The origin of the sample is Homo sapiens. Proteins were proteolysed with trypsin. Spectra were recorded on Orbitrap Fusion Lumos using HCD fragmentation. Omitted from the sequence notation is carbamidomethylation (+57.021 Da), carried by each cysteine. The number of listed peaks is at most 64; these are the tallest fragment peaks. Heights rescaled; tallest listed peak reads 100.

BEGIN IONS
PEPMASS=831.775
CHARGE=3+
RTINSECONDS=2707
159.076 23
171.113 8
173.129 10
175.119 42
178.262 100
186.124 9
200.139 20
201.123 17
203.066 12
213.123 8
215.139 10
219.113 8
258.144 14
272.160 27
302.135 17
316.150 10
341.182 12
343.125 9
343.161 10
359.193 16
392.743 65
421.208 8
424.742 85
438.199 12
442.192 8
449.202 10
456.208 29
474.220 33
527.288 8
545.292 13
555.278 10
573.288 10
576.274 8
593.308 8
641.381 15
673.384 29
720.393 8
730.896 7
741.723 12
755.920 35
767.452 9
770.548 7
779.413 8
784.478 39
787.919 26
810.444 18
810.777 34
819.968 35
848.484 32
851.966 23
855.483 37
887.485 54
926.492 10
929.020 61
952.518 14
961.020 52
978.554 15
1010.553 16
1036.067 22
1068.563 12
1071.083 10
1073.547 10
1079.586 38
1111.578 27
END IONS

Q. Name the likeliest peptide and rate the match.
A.
#1 TGISDVFAKNDLAVVDVRIGM[Oxidation]TR [almost certain]

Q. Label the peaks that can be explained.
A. y1 (175.119), y5 (593.308), y7 (848.484), y7++ (424.742), y12++ (673.384), y13++ (730.896), y14++ (787.919), y15++ (851.966), y16++ (887.485), y17++ (961.020), y18++ (1010.553), y20++ (1111.578), b2 (159.076), b3 (272.160), b4 (359.193), b5 (474.220), b6 (573.288), b20++ (1036.067), y7-CH4SO (784.478), y7-CH4SO++ (392.743), y12-CH4SO++ (641.381), y14-CH4SO++ (755.920), y14-NH3++ (779.413), y15-CH4SO++ (819.968), y16-CH4SO++ (855.483), y17-CH4SO++ (929.020), y18-CH4SO++ (978.554), y20-CH4SO++ (1079.586), b4-H2O (341.182), b5-H2O (456.208), b6-H2O (555.278), a6 (545.292), precursor-CH4SO+++ (810.444), int GI (171.113), int IS-CO (173.129), int AK (200.139), int IS (201.123), int SD (203.066), int FA (219.113), int GIS (258.144), int SDV (302.135), int ISD (316.150), int NDL (343.161), int SDVF (449.202), precursor-CH4SO+++ isotope (810.777)

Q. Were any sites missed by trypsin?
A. n = 2; after K9 and R18.